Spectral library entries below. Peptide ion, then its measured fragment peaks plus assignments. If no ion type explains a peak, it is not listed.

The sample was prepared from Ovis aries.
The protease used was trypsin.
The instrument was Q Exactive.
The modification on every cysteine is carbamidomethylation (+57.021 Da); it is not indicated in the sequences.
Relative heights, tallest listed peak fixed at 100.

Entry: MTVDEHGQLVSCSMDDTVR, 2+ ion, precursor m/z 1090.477
175.119	13 [y1]
215.084	2 [b2-H2O]
233.095	3 [b2]
267.108	4 [internal EH]
375.236	18 [y3]
490.263	21 [y4]
605.289	3 [y5]
685.296	12 [a6]
695.279	3 [b6-H2O]
713.291	10 [b6]
736.326	3 [y6]
770.313	3 [b7]
823.362	10 [y7]
898.372	17 [b8]
983.390	9 [y8]
993.438	3 [b9-H2O]
1011.458	13 [b9]
1070.425	68 [y9]
1110.525	11 [b10]
1169.497	45 [y10]
1282.578	26 [y11]
1410.631	9 [y12]
1450.631	4 [y13-NH3]
1467.655	100 [y13]
1604.720	33 [y14]
Match confidence: 0.99

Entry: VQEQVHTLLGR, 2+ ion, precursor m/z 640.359
101.071	14 [immonium Q]
102.055	15 [immonium E]
110.072	32 [immonium H]
175.119	34 [y1]
211.108	20 [b2-NH3]
228.134	45 [b2]
232.140	14 [y2]
258.108	14 [internal QE]
357.176	13 [b3]
458.310	14 [y4]
559.357	41 [y5]
696.414	100 [y6]
795.484	44 [y7]
923.540	39 [y8]
1052.584	77 [y9]
1162.626	21 [y10-H2O]
Match confidence: 0.99